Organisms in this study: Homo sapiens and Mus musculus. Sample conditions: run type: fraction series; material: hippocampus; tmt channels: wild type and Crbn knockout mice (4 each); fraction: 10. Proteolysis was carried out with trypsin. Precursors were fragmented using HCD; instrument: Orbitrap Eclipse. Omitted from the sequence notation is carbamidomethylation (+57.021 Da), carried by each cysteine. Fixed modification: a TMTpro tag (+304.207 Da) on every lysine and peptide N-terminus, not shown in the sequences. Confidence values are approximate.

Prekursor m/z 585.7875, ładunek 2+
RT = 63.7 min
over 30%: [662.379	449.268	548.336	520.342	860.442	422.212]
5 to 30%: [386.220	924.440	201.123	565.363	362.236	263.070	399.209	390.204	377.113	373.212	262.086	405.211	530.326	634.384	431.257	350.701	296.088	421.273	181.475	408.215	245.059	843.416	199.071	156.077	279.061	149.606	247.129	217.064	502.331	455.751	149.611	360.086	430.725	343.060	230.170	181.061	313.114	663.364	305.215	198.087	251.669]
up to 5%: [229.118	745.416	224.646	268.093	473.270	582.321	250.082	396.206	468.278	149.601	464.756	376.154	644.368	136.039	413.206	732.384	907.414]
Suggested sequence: GSVNM(+15.99)DLD
Match probability: 0.90
Modifications: oxidation on M5
Formula: C41[13C]7H80N10[15N]2O19S
Theoretical neutral mass: 1169.5559 Da
Matched intensity: 58%
Backbone bonds with an ion: 5 of 7
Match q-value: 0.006
Observed mass: 1169.560 Da
Order taken from the database: M5-D6, L7-D8
Peak identities: {"b4": 662.379, "b2": 449.268, "b3": 548.336, "a3": 520.342, "b6-CH4SO": 860.442, "b6": 924.440, "b1": 362.236, "int M(+15.99)D": 263.070, "int NM(+15.99)D": 377.113, "int NM(+15.99)": 262.086, "b3-H2O": 530.326, "a4": 634.384, "b2-H2O": 431.257, "a2": 421.273, "y2": 247.129, "whole tag": 305.215, "y2-H2O": 229.118, "b5-CH4SO": 745.416, "int M(+15.99)DL": 376.154, "b4-H2O": 644.368, "b6-NH3": 907.414}